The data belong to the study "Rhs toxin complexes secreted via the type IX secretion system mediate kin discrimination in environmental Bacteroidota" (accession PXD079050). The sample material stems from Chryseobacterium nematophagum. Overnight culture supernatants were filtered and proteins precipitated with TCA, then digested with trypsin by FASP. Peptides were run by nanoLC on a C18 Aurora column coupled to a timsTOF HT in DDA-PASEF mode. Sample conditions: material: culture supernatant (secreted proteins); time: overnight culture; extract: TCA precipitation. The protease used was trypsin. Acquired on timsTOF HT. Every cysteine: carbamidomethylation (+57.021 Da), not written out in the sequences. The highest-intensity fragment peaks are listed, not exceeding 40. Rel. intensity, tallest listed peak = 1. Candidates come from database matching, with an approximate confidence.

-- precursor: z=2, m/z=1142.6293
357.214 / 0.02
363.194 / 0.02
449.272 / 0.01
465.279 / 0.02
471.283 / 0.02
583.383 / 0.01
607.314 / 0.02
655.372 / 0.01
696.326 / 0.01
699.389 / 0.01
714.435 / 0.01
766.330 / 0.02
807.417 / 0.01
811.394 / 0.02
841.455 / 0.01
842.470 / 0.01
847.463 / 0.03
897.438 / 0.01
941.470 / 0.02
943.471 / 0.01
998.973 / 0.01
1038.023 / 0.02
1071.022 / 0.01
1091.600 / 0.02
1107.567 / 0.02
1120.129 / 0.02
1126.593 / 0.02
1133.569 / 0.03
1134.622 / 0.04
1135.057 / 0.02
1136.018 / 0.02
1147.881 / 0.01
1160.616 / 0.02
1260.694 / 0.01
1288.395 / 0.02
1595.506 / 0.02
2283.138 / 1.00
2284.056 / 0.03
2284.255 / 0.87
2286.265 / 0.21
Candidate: IIKDLEEALVNINTTNATVGR, 60%; or anything else, 40%
Marked peaks:
583.38	b5
841.46	b7
1160.62	y11
2284.26	precursor